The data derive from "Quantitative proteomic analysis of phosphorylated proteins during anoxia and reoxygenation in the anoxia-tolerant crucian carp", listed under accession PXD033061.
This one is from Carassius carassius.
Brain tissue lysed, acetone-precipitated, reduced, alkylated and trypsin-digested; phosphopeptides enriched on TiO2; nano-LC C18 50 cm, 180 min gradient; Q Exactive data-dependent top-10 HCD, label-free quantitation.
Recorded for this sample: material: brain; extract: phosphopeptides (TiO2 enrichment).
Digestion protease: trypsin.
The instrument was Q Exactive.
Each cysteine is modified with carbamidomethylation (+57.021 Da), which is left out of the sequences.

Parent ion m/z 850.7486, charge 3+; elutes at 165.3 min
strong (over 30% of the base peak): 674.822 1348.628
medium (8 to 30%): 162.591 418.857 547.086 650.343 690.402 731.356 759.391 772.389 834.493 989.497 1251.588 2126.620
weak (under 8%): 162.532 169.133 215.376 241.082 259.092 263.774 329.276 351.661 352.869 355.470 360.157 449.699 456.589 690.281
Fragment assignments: 759.391 (y6), 989.497 (y8 +TE), 1251.588 (y10 +FD), 1348.628 (y11 +P), 674.822 (y11++), 731.356 (y12++ +L), 259.092 (b2 +EE), 772.389 (b7), 241.082 (b2-H2O), 360.157 (int PFD)
Possible sequences:
* EEIFGPVMSVLPFDTEDEVLQR, probability 90%
Formula: C114H176N26O38S | Precursor error: -4.7 ppm | Explained intensity: 57% | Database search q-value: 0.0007 | Protein: Aldehyde dehydrogenase family 9 member A1-A (LOC113069931, A0A6P6MR33)